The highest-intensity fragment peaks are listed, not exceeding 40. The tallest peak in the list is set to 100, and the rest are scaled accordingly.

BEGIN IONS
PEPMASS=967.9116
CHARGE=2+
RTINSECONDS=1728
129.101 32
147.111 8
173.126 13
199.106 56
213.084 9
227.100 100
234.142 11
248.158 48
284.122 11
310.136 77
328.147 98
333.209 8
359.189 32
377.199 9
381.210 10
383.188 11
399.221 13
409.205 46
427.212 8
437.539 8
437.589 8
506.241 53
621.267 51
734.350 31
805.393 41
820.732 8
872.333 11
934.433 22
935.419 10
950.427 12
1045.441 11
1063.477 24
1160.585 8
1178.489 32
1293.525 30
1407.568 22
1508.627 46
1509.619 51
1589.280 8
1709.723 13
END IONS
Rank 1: PETVTNDDEEALDEETK
Posterior probability: 99%
PTMs: none
Precursor error: -9.8 ppm
Backbone bonds with an ion: 15 of 16
Precursor neutral mass: 1933.809 Da
Annotation:
ion	m/z
y1-H2O	129.101
y1	147.111
a2	199.106
b2	227.100
y2	248.158
b3-H2O	310.136
b3	328.147
y3-H2O	359.189
y3	377.199
a4	399.221
b4-H2O	409.205
b4	427.212
y4	506.241
y5	621.267
y6	734.350
y7	805.393
y8	934.433
y9	1063.477
y10	1178.489
y11	1293.525
y12	1407.568
y13	1508.627
y13 M+1	1509.619

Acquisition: The biological material was derived from Homo sapiens. For digestion, trypsin was used. Fragmentation | HCD.